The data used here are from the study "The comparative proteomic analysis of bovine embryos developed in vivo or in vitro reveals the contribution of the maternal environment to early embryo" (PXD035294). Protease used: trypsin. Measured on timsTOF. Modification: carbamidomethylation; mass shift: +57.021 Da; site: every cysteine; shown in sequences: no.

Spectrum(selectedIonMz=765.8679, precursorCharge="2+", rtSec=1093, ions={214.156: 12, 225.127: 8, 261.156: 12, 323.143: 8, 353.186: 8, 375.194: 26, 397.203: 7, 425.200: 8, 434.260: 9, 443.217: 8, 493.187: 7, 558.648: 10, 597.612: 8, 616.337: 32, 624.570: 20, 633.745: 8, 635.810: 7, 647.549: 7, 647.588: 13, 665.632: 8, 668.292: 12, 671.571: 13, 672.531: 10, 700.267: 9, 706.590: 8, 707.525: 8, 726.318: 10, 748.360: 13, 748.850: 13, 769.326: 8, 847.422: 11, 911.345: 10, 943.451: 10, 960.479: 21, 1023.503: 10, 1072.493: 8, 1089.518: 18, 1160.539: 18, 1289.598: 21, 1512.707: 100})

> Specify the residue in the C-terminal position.
Lysine, K.

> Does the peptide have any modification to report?
No modifications to list.

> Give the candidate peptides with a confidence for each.
QLEAENTEQINNK [secure]

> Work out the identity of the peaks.
616.337 (y5), 375.194 (y3), 1289.598 (y11), 960.479 (y8), 1089.518 (y9), 1160.539 (y10), 668.292 (b6-NH3), 261.156 (y2), 214.156 (a2), 943.451 (y8-NH3), 769.326 (b7-NH3), 225.127 (b2-NH3), 353.186 (b3-H2O), 425.200 (b4-NH3), 1072.493 (y9-NH3), 443.217 (LEAE internal)